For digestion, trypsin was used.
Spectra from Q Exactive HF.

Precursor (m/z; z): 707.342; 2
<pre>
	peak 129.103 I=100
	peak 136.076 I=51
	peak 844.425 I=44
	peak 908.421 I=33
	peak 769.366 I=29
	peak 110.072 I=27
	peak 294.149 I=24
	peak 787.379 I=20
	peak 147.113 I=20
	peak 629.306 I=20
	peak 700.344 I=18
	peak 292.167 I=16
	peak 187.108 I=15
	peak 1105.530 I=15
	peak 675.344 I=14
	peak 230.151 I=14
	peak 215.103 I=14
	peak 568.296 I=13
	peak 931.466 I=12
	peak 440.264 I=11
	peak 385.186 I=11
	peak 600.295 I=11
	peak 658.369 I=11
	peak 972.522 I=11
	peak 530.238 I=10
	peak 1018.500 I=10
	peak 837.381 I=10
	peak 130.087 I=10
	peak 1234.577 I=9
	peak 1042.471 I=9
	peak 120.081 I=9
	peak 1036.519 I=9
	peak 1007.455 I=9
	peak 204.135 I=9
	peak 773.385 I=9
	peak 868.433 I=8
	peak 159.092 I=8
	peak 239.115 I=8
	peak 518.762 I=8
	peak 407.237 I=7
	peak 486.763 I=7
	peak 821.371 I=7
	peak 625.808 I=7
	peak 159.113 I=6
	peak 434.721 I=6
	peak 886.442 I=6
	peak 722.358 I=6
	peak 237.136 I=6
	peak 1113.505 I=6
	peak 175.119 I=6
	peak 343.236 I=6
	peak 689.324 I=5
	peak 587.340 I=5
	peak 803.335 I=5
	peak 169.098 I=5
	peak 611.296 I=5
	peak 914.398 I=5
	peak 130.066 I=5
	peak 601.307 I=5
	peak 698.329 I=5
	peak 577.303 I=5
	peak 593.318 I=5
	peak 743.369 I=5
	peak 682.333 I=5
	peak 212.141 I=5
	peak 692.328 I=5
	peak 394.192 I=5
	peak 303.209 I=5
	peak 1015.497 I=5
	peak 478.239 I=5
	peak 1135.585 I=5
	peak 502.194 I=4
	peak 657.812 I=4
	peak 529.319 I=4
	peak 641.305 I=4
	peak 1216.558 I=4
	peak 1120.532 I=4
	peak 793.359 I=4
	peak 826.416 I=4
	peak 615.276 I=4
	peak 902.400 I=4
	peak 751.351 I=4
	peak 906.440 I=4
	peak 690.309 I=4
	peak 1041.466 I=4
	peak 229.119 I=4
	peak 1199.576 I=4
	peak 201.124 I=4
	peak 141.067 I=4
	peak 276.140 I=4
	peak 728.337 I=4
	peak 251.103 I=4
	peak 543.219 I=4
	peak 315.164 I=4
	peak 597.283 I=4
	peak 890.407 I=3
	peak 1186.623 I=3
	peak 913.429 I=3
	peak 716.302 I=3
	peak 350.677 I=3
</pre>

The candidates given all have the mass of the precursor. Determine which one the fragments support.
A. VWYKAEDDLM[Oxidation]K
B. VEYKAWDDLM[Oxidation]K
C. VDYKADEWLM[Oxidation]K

It's C: VDYKADEWLM[Oxidation]K. Matched b and y ion counts: 8 for A, 7 for B and 18 for C.

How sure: 0.99
Explained peaks: 129.103: y1-H2O | 136.076: imm. Y | 844.425: y7-CH4SO | 908.421: y7 | 294.149: y2 | 147.113: y1 | 187.108: a2 | 675.344: precursor-CH4SO++ | 230.151: y2-CH4SO | 215.103: b2 | 568.296: y9-CH4SO++ | 600.295: y9++ | 972.522: y8-CH4SO | 1018.500: y8-H2O | 837.381: y6 | 130.087: y1-NH3 | 1036.519: y8 | 1007.455: b8 | 773.385: y6-CH4SO | 159.092: imm. W | 518.762: y8++ | 407.237: y3 | 486.763: y8-CH4SO++ | 821.371: b7 | 625.808: y10-CH4SO++ | 722.358: y5 | 343.236: y3-CH4SO | 698.329: precursor-H2O++ | 577.303: b5 | 593.318: y4 | 692.328: b6 | 1135.585: y9-CH4SO | 502.194: int ADEW | 657.812: y10++ | 529.319: y4-CH4SO | 1120.532: b9 | 1199.576: y9 | 276.140: y2-H2O | 890.407: y7-H2O